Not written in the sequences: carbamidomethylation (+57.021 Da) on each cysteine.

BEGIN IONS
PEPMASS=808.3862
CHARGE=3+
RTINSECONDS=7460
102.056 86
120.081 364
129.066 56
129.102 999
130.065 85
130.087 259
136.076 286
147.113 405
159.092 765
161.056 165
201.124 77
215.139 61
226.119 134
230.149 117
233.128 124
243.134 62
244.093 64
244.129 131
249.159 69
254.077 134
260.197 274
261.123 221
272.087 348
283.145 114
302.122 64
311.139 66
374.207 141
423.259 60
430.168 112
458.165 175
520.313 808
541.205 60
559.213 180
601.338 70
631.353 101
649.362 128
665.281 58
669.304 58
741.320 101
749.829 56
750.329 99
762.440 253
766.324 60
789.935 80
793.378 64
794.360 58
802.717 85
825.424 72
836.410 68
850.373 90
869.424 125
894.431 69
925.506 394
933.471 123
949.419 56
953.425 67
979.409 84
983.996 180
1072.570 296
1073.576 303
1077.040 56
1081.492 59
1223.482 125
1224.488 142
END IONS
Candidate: [Formyl]-DQWTKYEEDKFYLEPYLK [good]
PTMs: formylation on the N-terminus
Molecular formula: C115H159N23O35
Explained intensity: 81%
Backbone bonds with an ion: 14 of 17
Organism: Mus musculus
Assignments: 147.113 y1; 260.197 y2; 423.259 y3; 520.313 y4; 649.362 y5; 762.440 y6; 925.506 y7; 1072.570 y8; 272.087 b2; 458.165 b3; 559.213 b4; 850.373 b6; 979.409 b7; 1223.482 b9; 749.829 b11 2+; 129.102 y1-H2O; 130.087 y1-NH3; 254.077 b2-H2O; 541.205 b4-H2O; 669.304 b5-H2O; 741.320 b11-NH3 2+; 244.093 a2; 430.168 a3; 802.717 parent-NH3 3+; 215.139 int. LE-CO; 230.149 int. TK; 233.128 int. PY-CO; 243.134 int. LE; 244.129 int. DK; 261.123 int. PY; 283.145 int. FY-CO; 311.139 int. FY; 374.207 int. PYL; 102.056 imm E; 120.081 imm F; 136.076 imm Y; 159.092 imm W; 750.329 b11 2+ isotope; 1073.576 y8 isotope; 1224.488 b9 isotope

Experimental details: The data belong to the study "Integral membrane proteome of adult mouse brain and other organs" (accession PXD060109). Species sampled: Mus musculus. Sample details: genotype: wild type; material: heart; extract: integral membrane fraction (carbonate-extracted); time: adult. Proteins were digested with trypsin.